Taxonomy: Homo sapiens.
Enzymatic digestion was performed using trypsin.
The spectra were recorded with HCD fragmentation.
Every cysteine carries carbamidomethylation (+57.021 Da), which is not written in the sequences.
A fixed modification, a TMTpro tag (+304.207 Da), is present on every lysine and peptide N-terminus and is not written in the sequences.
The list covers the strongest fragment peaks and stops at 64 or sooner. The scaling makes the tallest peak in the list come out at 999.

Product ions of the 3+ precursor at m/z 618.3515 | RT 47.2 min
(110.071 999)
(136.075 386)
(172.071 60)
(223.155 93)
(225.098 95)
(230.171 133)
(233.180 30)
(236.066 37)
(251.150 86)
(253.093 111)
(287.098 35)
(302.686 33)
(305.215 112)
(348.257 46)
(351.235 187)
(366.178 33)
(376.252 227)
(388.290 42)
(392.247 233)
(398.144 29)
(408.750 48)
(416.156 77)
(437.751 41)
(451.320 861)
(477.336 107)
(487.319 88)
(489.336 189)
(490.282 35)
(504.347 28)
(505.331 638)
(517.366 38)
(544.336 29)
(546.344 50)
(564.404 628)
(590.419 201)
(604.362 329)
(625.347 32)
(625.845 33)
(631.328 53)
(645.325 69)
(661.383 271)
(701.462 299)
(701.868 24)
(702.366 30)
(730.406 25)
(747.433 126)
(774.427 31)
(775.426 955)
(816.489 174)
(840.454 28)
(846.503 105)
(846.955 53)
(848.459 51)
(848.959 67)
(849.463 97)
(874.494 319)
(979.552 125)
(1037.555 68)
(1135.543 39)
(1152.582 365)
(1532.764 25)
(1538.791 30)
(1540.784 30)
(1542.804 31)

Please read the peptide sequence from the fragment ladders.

Precursor m/z 618.3515 at 3+ works out to 1852.033 Da neutral mass.

The y ions, taken from the C-terminus, build up from water plus a proton (19.018):
y1 451.320: +432.302 = K(+304.21)
y2 564.404: +113.084 = L/I
y3 701.462: +137.058 = H
y4 816.489: +115.027 = D
y5 979.552: +163.063 = Y
MH+ minus the last y ion: 873.49 = an unassigned stretch

b ladder, read from the N-terminal end, beginning with a proton (1.007):
b1 376.252: +375.245 = A with the terminal +304.21
b2 489.336: +113.084 = L/I
b3 604.362: +115.026 = D
b4 661.383: +57.021 = G
b5 775.426: +114.043 = N
b6 874.494: +99.068 = V
b7 1037.555: +163.061 = Y
b8 1152.582: +115.027 = D
Remaining mass between the last b ion and MH+ - H2O: 682.45 = an unassigned stretch

The matched peptide is ALDGNVYDHLK, calculated mass 1852.034 Da. Note that the steps do not separate L from I.

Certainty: high, 99%
Identified fragments: 110.071 (imm(H)), 136.075 (imm(Y)), 172.071 (internal-GN), 223.155 (internal-HL-28), 225.098 (internal-DH-28), 251.150 (internal-HL), 253.093 (internal-DH), 287.098 (internal-DGN), 305.215 (cleaved tag), 348.257 (a1), 351.235 (y3^2+), 366.178 (internal-DHL), 376.252 (b1), 408.750 (y4^2+), 416.156 (internal-YDH), 451.320 (y1), 489.336 (b2), 490.282 (y5^2+), 564.404 (y2), 604.362 (b3), 625.347 (y8^2+), 625.845 (y8^2+ iso1), 645.325 (b9^2+), 661.383 (b4), 701.462 (y3), 701.868 (b10^2+), 702.366 (b10^2+ iso1), 747.433 (a5), 775.426 (b5), 816.489 (y4), 846.503 (a6), 874.494 (b6), 979.552 (y5), 1037.555 (b7), 1152.582 (b8)